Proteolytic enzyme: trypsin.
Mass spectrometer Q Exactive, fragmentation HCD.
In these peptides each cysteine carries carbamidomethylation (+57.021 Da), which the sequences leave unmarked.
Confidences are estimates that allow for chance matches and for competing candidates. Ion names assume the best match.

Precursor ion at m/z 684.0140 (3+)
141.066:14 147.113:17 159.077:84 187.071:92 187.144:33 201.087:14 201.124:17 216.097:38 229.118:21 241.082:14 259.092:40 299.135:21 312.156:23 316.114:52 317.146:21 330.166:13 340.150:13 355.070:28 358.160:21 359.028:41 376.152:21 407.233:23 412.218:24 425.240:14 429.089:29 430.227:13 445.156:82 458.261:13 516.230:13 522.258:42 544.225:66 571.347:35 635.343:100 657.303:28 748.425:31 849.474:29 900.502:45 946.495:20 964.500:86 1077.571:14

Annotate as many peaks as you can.
* 635.34 = y5
* 187.07 = b2
* 964.50 = y8
* 159.08 = a2
* 445.16 = b4
* 544.23 = b5
* 316.11 = b3
* 900.50 = y8-CH4SO
* 522.26 = y4
* 259.09 = int(EE)
* 216.10 = int(SQ)
* 571.35 = y5-CH4SO
* 748.43 = y6
* 849.47 = y7
* 657.30 = b6
* 407.23 = y3
* 312.16 = int(TID-H2O)
* 358.16 = int(EEV)
* 317.15 = int(SQT)
* 229.12 = int(EV)
* 376.15 = int(IDM(ox))
* 299.14 = int(SQT-H2O)
* 946.50 = y8-H2O
* 147.11 = y1
* 201.12 = int(IS)
* 201.09 = int(AE)
* 241.08 = int(EE-H2O)
* 425.24 = y7++
* 330.17 = int(TID)
* 458.26 = y4-CH4SO
* 430.23 = int(ISQT)
* 516.23 = a5
* 340.15 = int(EEV-H2O)

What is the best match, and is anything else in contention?
- DAEEVISQTIDTIIDM(ox)IK (high, 99%)

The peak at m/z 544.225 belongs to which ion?
The m/z 544.225 peak is b5, meaning the first 5 residues (DAEEV), charge 1+.

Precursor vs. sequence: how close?
Expected m/z 684.0135; deviation +0.7 ppm.

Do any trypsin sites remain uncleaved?
Missed sites: 0.